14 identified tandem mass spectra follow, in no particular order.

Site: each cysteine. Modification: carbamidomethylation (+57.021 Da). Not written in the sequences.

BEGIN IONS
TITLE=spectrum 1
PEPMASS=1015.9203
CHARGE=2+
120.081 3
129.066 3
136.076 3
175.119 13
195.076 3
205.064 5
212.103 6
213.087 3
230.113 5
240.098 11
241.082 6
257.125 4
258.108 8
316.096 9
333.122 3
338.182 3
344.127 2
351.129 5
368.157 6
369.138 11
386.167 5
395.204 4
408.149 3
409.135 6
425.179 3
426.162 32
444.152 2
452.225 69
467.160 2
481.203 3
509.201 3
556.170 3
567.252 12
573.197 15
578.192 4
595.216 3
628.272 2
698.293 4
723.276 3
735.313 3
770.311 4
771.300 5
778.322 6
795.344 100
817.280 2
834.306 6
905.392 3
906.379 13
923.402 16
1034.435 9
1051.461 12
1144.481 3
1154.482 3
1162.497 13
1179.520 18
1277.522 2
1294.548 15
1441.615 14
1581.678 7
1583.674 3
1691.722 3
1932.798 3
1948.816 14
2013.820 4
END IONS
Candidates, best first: {"QEQGM[Oxidation]FDQQQPMDGGYR": 0.99}
Modifications: oxidation on M5
Mass error: +0.1 ppm
Ions assigned: 120.081 is imm. F | 136.076 is imm. Y | 175.119 is y(1)+ | 205.064 is internal GM[Oxidation] | 230.113 is a(2)+ | 240.098 is b(2)-H2O+ | 241.082 is b(2)-NH3+ | 257.125 is internal QQ | 258.108 is b(2)+ | 333.122 is internal QGM[Oxidation] | 338.182 is y(2)+ | 344.127 is internal PMD | 368.157 is b(3)-H2O+ | 369.138 is b(3)-NH3+ | 386.167 is b(3)+ | 395.204 is y(3)+ | 425.179 is b(4)-H2O+ | 426.162 is b(4)-NH3+ | 452.225 is y(4)+ | 467.160 is internal GM[Oxidation]FD | 567.252 is y(5)+ | 573.197 is b(5)-NH3+ | 698.293 is y(6)+ | 778.322 is y(7)-NH3+ | 795.344 is y(7)+ | 834.306 is b(7)-H2O+ | 905.392 is y(8)-H2O+ | 906.379 is y(8)-NH3+ | 923.402 is y(8)+ | 1034.435 is y(9)-NH3+ | 1051.461 is y(9)+ | 1162.497 is y(10)-NH3+ | 1179.520 is y(10)+ | 1277.522 is y(11)-NH3+ | 1294.548 is y(11)+ | 1441.615 is y(12)+ | 1581.678 is y(14)-CH4SO+

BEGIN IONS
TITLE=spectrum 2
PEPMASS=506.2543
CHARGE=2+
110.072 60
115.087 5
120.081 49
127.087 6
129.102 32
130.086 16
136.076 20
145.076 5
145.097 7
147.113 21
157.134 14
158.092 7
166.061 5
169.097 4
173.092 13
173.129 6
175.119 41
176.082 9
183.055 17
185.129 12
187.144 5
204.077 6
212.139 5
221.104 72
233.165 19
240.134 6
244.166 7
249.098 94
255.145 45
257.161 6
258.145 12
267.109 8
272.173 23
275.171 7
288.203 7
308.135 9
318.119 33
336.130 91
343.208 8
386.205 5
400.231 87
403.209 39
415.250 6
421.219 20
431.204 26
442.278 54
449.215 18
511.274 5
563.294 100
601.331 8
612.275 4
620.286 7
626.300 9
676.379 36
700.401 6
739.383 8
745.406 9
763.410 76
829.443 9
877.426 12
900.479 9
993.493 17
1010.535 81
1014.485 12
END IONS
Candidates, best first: {"[Gln->pyro-Glu]-QHSLYGAPR": 0.99}
Modifications: cyclisation to pyroglutamate on the N-terminus
Mass error: +0.7 ppm
Ions assigned: 110.072 is imm. H | 136.076 is imm. Y | 158.092 is y(1)-NH3+ | 169.097 is internal AP | 175.119 is y(1)+ | 221.104 is a(2)+ | 249.098 is b(2)+ | 255.145 is y(2)-NH3+ | 272.173 is y(2)+ | 308.135 is a(3)+ | 318.119 is b(3)-H2O+ | 336.130 is b(3)+ | 343.208 is y(3)+ | 400.231 is y(4)+ | 421.219 is a(4)+ | 431.204 is b(4)-H2O+ | 449.215 is b(4)+ | 563.294 is y(5)+ | 612.275 is b(5)+ | 676.379 is y(6)+ | 745.406 is y(7)-H2O+ | 763.410 is y(7)+

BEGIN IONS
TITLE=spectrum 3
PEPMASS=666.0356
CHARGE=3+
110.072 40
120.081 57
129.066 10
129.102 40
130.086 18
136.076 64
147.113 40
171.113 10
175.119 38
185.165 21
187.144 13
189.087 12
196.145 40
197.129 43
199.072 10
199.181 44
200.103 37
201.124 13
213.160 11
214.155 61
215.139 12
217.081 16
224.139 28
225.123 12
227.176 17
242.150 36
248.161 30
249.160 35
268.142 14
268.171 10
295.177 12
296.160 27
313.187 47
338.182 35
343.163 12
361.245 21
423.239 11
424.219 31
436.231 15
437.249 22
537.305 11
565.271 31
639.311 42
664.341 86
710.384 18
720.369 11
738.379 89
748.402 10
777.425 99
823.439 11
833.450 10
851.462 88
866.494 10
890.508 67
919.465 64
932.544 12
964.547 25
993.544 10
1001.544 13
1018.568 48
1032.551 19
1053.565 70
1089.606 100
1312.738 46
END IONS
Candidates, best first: {"SLHVSDVLLLGNNCIITK": 0.99}
Modifications: only the fixed ones
Mass error: +1.3 ppm
Ions assigned: 110.072 is imm. H | 129.102 is y(1)-H2O+ | 130.086 is y(1)-NH3+ | 147.113 is y(1)+ | 201.124 is b(2)+ | 248.161 is y(2)+ | 338.182 is b(3)+ | 361.245 is y(3)+ | 437.249 is b(4)+ | 639.311 is b(6)+ | 710.384 is a(7)+ | 720.369 is b(7)-H2O+ | 738.379 is b(7)+ | 748.402 is y(6)+ | 833.450 is b(8)-H2O+ | 851.462 is b(8)+ | 919.465 is y(8)+ | 964.547 is b(9)+ | 1032.551 is y(9)+

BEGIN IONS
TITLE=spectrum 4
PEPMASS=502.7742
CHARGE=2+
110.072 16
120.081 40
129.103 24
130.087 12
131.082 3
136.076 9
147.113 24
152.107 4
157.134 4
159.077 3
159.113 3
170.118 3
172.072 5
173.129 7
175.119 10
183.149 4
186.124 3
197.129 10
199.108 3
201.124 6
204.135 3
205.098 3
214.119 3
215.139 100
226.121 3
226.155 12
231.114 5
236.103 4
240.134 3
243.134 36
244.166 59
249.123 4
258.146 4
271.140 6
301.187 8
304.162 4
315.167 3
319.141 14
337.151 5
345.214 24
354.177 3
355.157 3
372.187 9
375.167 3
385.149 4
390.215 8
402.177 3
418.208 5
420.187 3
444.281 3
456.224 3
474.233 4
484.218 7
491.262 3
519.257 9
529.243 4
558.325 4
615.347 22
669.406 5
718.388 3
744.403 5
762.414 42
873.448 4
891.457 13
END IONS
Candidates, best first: {"LEFGNVTPK": 0.99}
Modifications: none
Mass error: +0.0 ppm
Ions assigned: 120.081 is imm. F | 129.103 is y(1)-H2O+ | 130.087 is y(1)-NH3+ | 147.113 is y(1)+ | 172.072 is internal GN | 173.129 is internal VT-CO | 186.124 is internal NV-CO | 199.108 is internal TP | 201.124 is internal VT | 205.098 is internal FG | 214.119 is internal NV | 215.139 is a(2)+ | 226.155 is y(2)-H2O+ | 243.134 is b(2)+ | 244.166 is y(2)+ | 271.140 is internal GNV | 315.167 is internal NVT | 319.141 is internal FGN | 345.214 is y(3)+ | 372.187 is internal GNVT | 418.208 is internal FGNV | 444.281 is y(4)+ | 558.325 is y(5)+ | 615.347 is y(6)+ | 744.403 is y(7)-H2O+ | 762.414 is y(7)+ | 873.448 is y(8)-H2O+ | 891.457 is y(8)+

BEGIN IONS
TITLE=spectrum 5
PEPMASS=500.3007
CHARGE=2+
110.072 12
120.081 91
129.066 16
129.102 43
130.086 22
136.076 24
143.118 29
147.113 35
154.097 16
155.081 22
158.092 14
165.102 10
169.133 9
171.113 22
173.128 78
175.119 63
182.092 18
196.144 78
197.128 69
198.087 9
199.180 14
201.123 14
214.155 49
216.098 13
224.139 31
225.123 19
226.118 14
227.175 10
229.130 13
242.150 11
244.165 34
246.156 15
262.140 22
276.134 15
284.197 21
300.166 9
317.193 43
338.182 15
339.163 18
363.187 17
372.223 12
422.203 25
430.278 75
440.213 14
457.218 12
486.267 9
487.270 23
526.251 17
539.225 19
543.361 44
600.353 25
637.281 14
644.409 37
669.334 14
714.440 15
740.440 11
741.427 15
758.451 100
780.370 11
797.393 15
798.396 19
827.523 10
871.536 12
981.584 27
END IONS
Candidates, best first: {"QLNTLLAAR": 0.99}
Modifications: none
Mass error: -0.4 ppm
Ions assigned: 158.092 is y(1)-NH3+ | 175.119 is y(1)+ | 214.155 is a(2)+ | 224.139 is b(2)-H2O+ | 225.123 is b(2)-NH3+ | 229.130 is y(2)-NH3+ | 242.150 is b(2)+ | 246.156 is y(2)+ | 300.166 is y(3)-NH3+ | 317.193 is y(3)+ | 338.182 is b(3)-H2O+ | 339.163 is b(3)-NH3+ | 430.278 is y(4)+ | 440.213 is b(4)-NH3+ | 543.361 is y(5)+ | 644.409 is y(6)+ | 740.440 is y(7)-H2O+ | 741.427 is y(7)-NH3+ | 758.451 is y(7)+ | 871.536 is y(8)+

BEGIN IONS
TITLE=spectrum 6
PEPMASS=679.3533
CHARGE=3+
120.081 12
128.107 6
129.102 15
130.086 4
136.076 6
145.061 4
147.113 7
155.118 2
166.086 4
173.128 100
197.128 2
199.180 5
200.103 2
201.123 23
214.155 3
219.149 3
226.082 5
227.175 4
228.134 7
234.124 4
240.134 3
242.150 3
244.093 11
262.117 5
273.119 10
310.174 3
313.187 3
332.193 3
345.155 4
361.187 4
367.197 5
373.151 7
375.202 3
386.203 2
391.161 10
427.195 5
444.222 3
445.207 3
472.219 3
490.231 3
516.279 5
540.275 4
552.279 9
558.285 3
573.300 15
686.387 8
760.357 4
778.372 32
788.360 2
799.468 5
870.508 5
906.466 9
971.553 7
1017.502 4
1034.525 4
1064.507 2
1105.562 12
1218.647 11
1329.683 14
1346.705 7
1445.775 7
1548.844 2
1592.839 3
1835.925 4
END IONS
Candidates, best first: {"TVENFVQLAQKPEGQGYK": 0.99}
Modifications: none
Mass error: +0.3 ppm
Ions assigned: 120.081 is imm. F | 129.102 is y(1)-H2O+ | 130.086 is y(1)-NH3+ | 136.076 is imm. Y | 147.113 is y(1)+ | 173.128 is a(2)+ | 200.103 is internal AQ | 201.123 is b(2)+ | 214.155 is internal QL-CO | 226.082 is internal EN-H2O | 228.134 is internal VQ | 234.124 is internal NF-CO | 242.150 is internal QL | 244.093 is internal EN | 262.117 is internal NF | 310.174 is y(2)+ | 313.187 is internal QLA | 361.187 is internal NFV | 367.197 is y(3)+ | 373.151 is internal ENF-H2O | 375.202 is internal FVQ | 391.161 is internal ENF | 490.231 is internal VENF | 552.279 is y(5)+ | 760.357 is y(7)-H2O+ | 778.372 is y(7)+ | 906.466 is y(8)+ | 1017.502 is y(9)-NH3+ | 1034.525 is y(9)+ | 1105.562 is y(10)+ | 1218.647 is y(11)+ | 1329.683 is y(12)-NH3+ | 1346.705 is y(12)+ | 1445.775 is y(13)+ | 1592.839 is y(14)+ | 1835.925 is y(16)+

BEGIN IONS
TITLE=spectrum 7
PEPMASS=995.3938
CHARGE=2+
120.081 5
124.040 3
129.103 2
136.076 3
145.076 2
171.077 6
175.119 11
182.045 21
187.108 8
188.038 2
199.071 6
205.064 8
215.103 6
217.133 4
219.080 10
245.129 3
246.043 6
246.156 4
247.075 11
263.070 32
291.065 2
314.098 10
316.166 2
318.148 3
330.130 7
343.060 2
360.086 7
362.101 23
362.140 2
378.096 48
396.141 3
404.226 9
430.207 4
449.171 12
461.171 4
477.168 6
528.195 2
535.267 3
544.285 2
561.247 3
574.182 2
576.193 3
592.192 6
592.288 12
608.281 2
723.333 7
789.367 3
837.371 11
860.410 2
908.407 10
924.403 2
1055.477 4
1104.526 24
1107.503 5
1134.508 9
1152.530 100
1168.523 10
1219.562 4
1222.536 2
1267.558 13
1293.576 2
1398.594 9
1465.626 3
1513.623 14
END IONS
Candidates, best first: {"DM[Oxidation]DVDMDPFANMGMGTAR": 0.90}
Modifications: oxidation on M2
Mass error: -0.3 ppm
Ions assigned: 120.081 is imm. F | 175.119 is y(1)+ | 187.108 is internal DV-CO | 199.071 is b(2)-CH4SO+ | 215.103 is internal DV | 217.133 is internal PF-CO | 219.080 is internal DM-CO | 245.129 is internal PF | 246.156 is y(2)+ | 247.075 is internal DM | 263.070 is b(2)+ | 314.098 is b(3)-CH4SO+ | 316.166 is internal PFA | 330.130 is internal DVD | 360.086 is b(3)-H2O+ | 362.101 is internal DMD | 362.140 is internal M[Oxidation]DV | 378.096 is b(3)+ | 404.226 is y(4)+ | 430.207 is internal PFAN | 449.171 is a(4)+ | 461.171 is internal DVDM | 477.168 is b(4)+ | 528.195 is b(5)-CH4SO+ | 535.267 is y(5)+ | 561.247 is internal PFANM | 574.182 is b(5)-H2O+ | 592.192 is b(5)+ | 592.288 is y(6)+ | 723.333 is y(7)+ | 837.371 is y(8)+ | 908.407 is y(9)+ | 1055.477 is y(10)+ | 1152.530 is y(11)+ | 1267.558 is y(12)+ | 1398.594 is y(13)+ | 1513.623 is y(14)+

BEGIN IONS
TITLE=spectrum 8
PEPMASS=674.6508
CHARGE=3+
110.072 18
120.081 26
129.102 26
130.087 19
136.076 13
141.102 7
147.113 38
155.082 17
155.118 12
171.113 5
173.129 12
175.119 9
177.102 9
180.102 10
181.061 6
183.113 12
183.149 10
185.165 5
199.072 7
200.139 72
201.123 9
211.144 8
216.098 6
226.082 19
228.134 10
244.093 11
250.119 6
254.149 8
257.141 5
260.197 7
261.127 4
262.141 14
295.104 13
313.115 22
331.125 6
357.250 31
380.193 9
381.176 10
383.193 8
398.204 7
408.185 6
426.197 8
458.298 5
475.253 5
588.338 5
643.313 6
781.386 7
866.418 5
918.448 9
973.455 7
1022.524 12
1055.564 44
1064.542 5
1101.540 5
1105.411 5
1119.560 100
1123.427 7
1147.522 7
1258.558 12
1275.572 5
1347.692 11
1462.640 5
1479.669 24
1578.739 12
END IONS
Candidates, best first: {"ENSLVGFQNDHCYTPLK": 0.99}
Modifications: only the fixed ones
Mass error: -0.3 ppm
Ions assigned: 110.072 is imm. H | 120.081 is imm. F | 129.102 is y(1)-H2O+ | 130.087 is y(1)-NH3+ | 136.076 is imm. Y | 147.113 is y(1)+ | 216.098 is a(2)+ | 226.082 is b(2)-H2O+ | 244.093 is b(2)+ | 260.197 is y(2)+ | 313.115 is b(3)-H2O+ | 331.125 is b(3)+ | 357.250 is y(3)+ | 426.197 is b(4)-H2O+ | 458.298 is y(4)+ | 475.253 is internal YTPL | 781.386 is y(6)+ | 918.448 is y(7)+ | 1147.522 is y(9)+ | 1258.558 is y(10)-NH3+ | 1275.572 is y(10)+ | 1462.640 is y(12)-NH3+ | 1479.669 is y(12)+ | 1578.739 is y(13)+

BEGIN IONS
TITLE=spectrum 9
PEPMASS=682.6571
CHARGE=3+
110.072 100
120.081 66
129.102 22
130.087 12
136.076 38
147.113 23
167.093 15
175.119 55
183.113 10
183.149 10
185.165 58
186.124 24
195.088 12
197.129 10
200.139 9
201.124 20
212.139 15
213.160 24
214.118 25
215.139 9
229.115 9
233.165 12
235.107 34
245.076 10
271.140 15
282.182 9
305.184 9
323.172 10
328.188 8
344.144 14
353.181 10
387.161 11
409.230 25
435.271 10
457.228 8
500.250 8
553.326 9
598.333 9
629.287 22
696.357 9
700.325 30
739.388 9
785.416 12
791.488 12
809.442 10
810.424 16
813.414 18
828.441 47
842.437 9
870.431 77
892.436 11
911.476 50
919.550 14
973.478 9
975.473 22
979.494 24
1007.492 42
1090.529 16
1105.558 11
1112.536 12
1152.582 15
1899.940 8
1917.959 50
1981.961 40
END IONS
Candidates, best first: {"RDDLEALGHM[Oxidation]FM[Oxidation]YFLR": 0.99}
Modifications: oxidation on M10 and oxidation on M12
Mass error: -0.2 ppm
Ions assigned: 110.072 is imm. H | 120.081 is imm. F | 136.076 is imm. Y | 175.119 is y(1)+ | 344.144 is internal DDL | 387.161 is b(3)+ | 435.271 is y(3)+ | 500.250 is b(4)+ | 598.333 is y(4)+ | 629.287 is b(5)+ | 700.325 is b(6)+ | 785.416 is a(7)+ | 813.414 is b(7)+ | 828.441 is y(6)-CH4SO+ | 842.437 is a(8)+ | 870.431 is b(8)+ | 892.436 is y(6)+ | 975.473 is y(7)-CH4SO+ | 979.494 is a(9)+ | 1007.492 is b(9)+ | 1090.529 is b(10)-CH4SO+ | 1112.536 is y(8)-CH4SO+

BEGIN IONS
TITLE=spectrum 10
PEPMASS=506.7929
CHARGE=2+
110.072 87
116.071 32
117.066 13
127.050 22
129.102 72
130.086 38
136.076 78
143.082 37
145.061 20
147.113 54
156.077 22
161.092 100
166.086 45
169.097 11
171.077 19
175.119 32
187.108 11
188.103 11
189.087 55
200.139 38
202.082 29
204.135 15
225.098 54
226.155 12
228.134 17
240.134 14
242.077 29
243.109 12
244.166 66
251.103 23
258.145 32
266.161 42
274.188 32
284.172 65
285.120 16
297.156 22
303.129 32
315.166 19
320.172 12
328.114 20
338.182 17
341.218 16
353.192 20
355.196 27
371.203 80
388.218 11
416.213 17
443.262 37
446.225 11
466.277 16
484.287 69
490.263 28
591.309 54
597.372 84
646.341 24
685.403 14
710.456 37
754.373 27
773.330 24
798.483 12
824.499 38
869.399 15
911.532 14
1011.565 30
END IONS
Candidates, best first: {"TSNLLLSHK": 0.99}
Modifications: none
Mass error: -0.0 ppm
Ions assigned: 110.072 is imm. H | 129.102 is y(1)-H2O+ | 130.086 is y(1)-NH3+ | 147.113 is y(1)+ | 161.092 is a(2)+ | 171.077 is b(2)-H2O+ | 189.087 is b(2)+ | 200.139 is internal NL-CO | 202.082 is internal SN | 225.098 is internal SH | 228.134 is internal NL | 266.161 is y(2)-H2O+ | 284.172 is y(2)+ | 285.120 is b(3)-H2O+ | 297.156 is internal SNL-H2O | 303.129 is b(3)+ | 315.166 is internal SNL | 320.172 is internal LSH-H2O | 338.182 is internal LSH | 341.218 is internal NLL | 353.192 is y(3)-H2O+ | 371.203 is y(3)+ | 388.218 is a(4)+ | 416.213 is b(4)+ | 466.277 is y(4)-H2O+ | 484.287 is y(4)+ | 597.372 is y(5)+ | 710.456 is y(6)+ | 824.499 is y(7)+ | 911.532 is y(8)+

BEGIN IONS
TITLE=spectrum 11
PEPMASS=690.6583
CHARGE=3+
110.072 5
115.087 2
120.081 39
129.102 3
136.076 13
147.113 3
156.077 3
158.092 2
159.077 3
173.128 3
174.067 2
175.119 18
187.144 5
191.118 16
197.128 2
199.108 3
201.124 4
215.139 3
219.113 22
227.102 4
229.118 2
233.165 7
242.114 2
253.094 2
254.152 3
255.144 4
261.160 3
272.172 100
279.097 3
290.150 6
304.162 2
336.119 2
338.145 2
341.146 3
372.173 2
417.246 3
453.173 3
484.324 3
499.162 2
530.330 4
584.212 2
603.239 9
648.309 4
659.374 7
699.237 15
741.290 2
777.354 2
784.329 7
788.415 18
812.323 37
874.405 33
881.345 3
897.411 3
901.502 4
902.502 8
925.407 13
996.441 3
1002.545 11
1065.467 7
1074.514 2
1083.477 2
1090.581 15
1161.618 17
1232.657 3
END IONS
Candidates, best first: {"AEHDMDLIASLPENFDPR": 0.99}
Modifications: none
Mass error: +0.3 ppm
Ions assigned: 110.072 is imm. H | 120.081 is imm. F | 158.092 is y(1)-NH3+ | 159.077 is internal AS | 173.128 is internal SL-CO | 175.119 is y(1)+ | 199.108 is internal PE-CO | 201.124 is internal SL | 227.102 is internal PE | 229.118 is internal DL | 253.094 is internal HD | 255.144 is y(2)-NH3+ | 272.172 is y(2)+ | 338.145 is b(3)+ | 341.146 is internal PEN | 453.173 is b(4)+ | 499.162 is internal HDMD | 584.212 is b(5)+ | 603.239 is internal PENFD | 648.309 is y(5)+ | 699.237 is b(6)+ | 777.354 is y(6)+ | 784.329 is a(7)+ | 812.323 is b(7)+ | 874.405 is y(7)+ | 897.411 is a(8)+ | 925.407 is b(8)+ | 996.441 is b(9)+ | 1065.467 is b(10)-H2O+ | 1074.514 is y(9)+ | 1083.477 is b(10)+

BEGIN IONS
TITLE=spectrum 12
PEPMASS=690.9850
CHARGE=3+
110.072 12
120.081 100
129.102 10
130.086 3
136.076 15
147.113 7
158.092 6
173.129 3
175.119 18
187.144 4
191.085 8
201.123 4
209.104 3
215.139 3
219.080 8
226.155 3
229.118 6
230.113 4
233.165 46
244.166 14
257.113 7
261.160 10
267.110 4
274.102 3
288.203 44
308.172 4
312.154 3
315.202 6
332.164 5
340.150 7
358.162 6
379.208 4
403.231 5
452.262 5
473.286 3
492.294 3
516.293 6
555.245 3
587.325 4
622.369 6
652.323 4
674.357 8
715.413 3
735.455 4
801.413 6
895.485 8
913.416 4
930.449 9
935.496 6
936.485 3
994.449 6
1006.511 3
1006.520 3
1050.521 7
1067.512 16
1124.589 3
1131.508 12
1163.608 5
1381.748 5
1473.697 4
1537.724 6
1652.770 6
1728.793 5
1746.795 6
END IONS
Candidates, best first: {"FLDGTYGSVHETVM[Oxidation]DDIR": 0.90}
Modifications: oxidation on M14
Mass error: -1.6 ppm
Ions assigned: 110.072 is imm. H | 120.081 is imm. F | 136.076 is imm. Y | 158.092 is y(1)-NH3+ | 173.129 is internal TV-CO | 175.119 is y(1)+ | 201.123 is internal TV | 229.118 is internal LD | 233.165 is a(2)+ | 261.160 is b(2)+ | 267.110 is internal HE | 274.102 is internal DGT | 288.203 is y(2)+ | 403.231 is y(3)+ | 801.413 is y(7)-CH4SO+ | 930.449 is y(8)-CH4SO+ | 994.449 is y(8)+ | 1067.512 is y(9)-CH4SO+ | 1131.508 is y(9)+ | 1473.697 is y(13)-CH4SO+ | 1746.795 is y(16)-CH4SO+

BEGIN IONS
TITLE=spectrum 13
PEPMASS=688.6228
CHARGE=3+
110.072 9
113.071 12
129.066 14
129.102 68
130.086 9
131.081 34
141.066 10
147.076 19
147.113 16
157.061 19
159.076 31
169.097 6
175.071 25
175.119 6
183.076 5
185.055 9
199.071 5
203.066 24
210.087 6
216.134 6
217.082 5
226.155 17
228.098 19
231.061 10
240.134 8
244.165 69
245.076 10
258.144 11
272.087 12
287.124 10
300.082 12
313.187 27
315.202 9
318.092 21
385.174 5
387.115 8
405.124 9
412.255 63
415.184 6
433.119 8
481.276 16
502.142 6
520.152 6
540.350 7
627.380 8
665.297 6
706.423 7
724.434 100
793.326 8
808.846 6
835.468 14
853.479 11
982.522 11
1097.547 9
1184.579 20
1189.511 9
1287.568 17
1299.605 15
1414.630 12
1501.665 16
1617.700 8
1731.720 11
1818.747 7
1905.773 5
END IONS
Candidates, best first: {"ASSSDDSDDSDEEPSKPAPK": 0.99}
Modifications: none
Mass error: +0.7 ppm
Ions assigned: 129.102 is y(1)-H2O+ | 130.086 is y(1)-NH3+ | 131.081 is a(2)+ | 141.066 is b(2)-H2O+ | 147.076 is internal SS-CO | 147.113 is y(1)+ | 157.061 is internal SS-H2O | 159.076 is b(2)+ | 169.097 is internal PA | 175.071 is internal SS | 185.055 is internal SD-H2O | 203.066 is internal SD | 216.134 is internal SK | 217.082 is internal DE-CO | 226.155 is y(2)-H2O+ | 228.098 is b(3)-H2O+ | 231.061 is internal DD | 244.165 is y(2)+ | 245.076 is internal DE | 300.082 is internal SDD-H2O | 313.187 is internal PSK | 315.202 is y(3)+ | 318.092 is internal SDD | 405.124 is internal SSDD | 412.255 is y(4)+ | 433.119 is internal DDSD | 481.276 is internal PSKPA | 540.350 is y(5)+ | 627.380 is y(6)+ | 706.423 is y(7)-H2O+ | 724.434 is y(7)+ | 808.846 is y(15)++ | 835.468 is y(8)-H2O+ | 853.479 is y(8)+ | 982.522 is y(9)+ | 1097.547 is y(10)+ | 1184.579 is y(11)+ | 1299.605 is y(12)+ | 1414.630 is y(13)+ | 1501.665 is y(14)+ | 1731.720 is y(16)+ | 1818.747 is y(17)+ | 1905.773 is y(18)+

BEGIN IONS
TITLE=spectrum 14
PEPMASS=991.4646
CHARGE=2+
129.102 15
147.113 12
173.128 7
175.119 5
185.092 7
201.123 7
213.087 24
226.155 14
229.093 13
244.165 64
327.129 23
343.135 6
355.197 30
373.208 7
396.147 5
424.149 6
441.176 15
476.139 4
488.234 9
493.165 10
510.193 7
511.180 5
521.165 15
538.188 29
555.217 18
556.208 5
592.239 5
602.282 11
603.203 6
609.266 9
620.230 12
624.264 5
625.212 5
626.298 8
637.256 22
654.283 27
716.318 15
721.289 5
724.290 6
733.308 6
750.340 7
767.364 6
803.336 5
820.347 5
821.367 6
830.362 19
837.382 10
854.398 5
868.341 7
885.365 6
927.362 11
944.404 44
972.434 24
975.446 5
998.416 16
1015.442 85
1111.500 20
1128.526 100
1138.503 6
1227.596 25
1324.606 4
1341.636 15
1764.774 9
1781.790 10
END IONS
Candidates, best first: {"LSPDNNNVLANNNNDEPK": 0.99}
Modifications: none
Mass error: +0.5 ppm
Ions assigned: 129.102 is y(1)-H2O+ | 147.113 is y(1)+ | 173.128 is a(2)+ | 185.092 is internal SP | 201.123 is b(2)+ | 213.087 is internal PD | 226.155 is y(2)-H2O+ | 229.093 is internal NN | 244.165 is y(2)+ | 327.129 is internal PDN | 343.135 is internal NNN | 355.197 is y(3)-H2O+ | 373.208 is y(3)+ | 441.176 is internal PDNN | 488.234 is y(4)+ | 555.217 is internal PDNNN | 602.282 is y(5)+ | 624.264 is b(6)-NH3+ | 654.283 is internal PDNNNV | 716.318 is y(6)+ | 830.362 is y(7)+ | 854.398 is b(8)+ | 944.404 is y(8)+ | 998.416 is y(9)-NH3+ | 1015.442 is y(9)+ | 1111.500 is y(10)-NH3+ | 1128.526 is y(10)+ | 1227.596 is y(11)+ | 1324.606 is y(12)-NH3+ | 1341.636 is y(12)+ | 1764.774 is y(16)-NH3+ | 1781.790 is y(16)+

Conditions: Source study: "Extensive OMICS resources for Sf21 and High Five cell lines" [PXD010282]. Organisms in this study: Spodoptera frugiperda and Trichoplusia ni. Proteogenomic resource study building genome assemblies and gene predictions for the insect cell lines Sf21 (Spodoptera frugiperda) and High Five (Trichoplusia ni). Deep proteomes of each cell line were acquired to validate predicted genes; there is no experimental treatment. Proteolysis was carried out with trypsin. These are deconvoluted peaks, so an ion of higher charge, the precursor included, can appear at its 1+ m/z.